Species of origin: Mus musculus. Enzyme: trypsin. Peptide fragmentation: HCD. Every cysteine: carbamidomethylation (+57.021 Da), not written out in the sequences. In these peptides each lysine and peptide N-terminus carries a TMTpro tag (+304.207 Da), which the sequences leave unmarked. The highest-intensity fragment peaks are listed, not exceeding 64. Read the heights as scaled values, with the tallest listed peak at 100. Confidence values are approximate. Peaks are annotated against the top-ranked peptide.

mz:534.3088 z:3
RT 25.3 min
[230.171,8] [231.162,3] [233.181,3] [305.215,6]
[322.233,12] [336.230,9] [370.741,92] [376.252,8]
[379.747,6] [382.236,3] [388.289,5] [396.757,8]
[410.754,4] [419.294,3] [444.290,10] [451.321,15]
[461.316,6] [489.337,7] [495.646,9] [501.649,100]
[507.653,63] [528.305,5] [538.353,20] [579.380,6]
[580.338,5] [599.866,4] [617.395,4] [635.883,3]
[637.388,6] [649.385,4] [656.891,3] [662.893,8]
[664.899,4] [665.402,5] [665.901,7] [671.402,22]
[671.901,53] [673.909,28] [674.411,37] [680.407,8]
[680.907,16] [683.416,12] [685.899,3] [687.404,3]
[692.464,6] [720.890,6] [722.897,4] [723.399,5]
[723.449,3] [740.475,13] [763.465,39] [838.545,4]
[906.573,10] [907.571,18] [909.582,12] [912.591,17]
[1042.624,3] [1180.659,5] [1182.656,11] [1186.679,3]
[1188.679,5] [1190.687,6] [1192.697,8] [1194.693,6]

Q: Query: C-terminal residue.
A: Lysine (K).

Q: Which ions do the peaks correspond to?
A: y1 +K at 451.321; y2 +S at 538.353; y4 +PQ at 763.465; y4++ at 382.236; b1 +R at 461.316; b1++ at 231.162; b3++ +PL at 336.230; y3-NH3 at 649.385; y7-H3PO4 at 1042.624; b4-H3PO4 at 740.475; b4-H3PO4++ at 370.741; p-H3PO4+++ at 501.649; p-H2O+++ at 528.305; tag ion at 305.215

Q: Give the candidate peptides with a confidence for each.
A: RPLS(+79.97)PQSK
Assignment confidence: 99%

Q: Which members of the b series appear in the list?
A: b1 and b3.

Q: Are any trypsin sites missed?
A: Zero missed sites.

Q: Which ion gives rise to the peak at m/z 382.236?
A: That's y4++ at m/z 382.236, in other words the last 4 residues (PQSK), charge 2+.

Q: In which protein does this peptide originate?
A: Zinc finger CCCH domain-containing protein 18 (Zc3h18, Q0P678), residues 885 to 892.